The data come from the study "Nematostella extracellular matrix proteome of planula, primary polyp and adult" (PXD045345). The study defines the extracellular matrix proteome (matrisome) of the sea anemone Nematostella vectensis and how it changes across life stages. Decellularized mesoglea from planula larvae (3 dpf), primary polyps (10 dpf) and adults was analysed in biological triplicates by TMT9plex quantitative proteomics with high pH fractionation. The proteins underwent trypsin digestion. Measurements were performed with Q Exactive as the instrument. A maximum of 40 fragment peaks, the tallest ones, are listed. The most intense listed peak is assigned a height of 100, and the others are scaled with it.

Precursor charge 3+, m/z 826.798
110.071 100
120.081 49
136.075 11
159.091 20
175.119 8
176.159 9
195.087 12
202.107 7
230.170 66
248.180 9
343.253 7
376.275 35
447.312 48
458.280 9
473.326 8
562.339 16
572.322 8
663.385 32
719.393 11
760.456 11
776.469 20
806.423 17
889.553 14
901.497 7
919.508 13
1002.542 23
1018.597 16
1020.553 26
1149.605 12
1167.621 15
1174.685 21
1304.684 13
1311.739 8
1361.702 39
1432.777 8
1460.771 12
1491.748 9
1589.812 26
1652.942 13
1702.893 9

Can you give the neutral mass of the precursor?
From (m/z − 1.00728) × 3 we get 2477.372 Da.

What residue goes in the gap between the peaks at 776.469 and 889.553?
Delta = 113.084; match: leucine or isoleucine (L/I) (residue mass 113.084).

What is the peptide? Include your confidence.
(+229.16)-IDNFSITFHGVELLTDAK(+229.16)
Assignment confidence: 99%

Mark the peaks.
Imm-H = 110.071, Imm-F = 120.081, internal HG = 195.087, cleaved tag = 230.170, b(1) = 343.253, y(1) = 376.275, y(2) = 447.312, b(2) = 458.280, y(3) = 562.339, b(3) = 572.322, y(4) = 663.385, b(4) = 719.393, y(5) = 776.469, b(5) = 806.423, y(6) = 889.553, b(6)-18 = 901.497, b(6) = 919.508, b(7)-18 = 1002.542, y(7) = 1018.597, b(7) = 1020.553, b(8)-18 = 1149.605, b(8) = 1167.621, y(9) = 1174.685, b(9) = 1304.684, y(10) = 1311.739, b(10) = 1361.702, a(11) = 1432.777, b(11) = 1460.771, b(12) = 1589.812, b(13) = 1702.893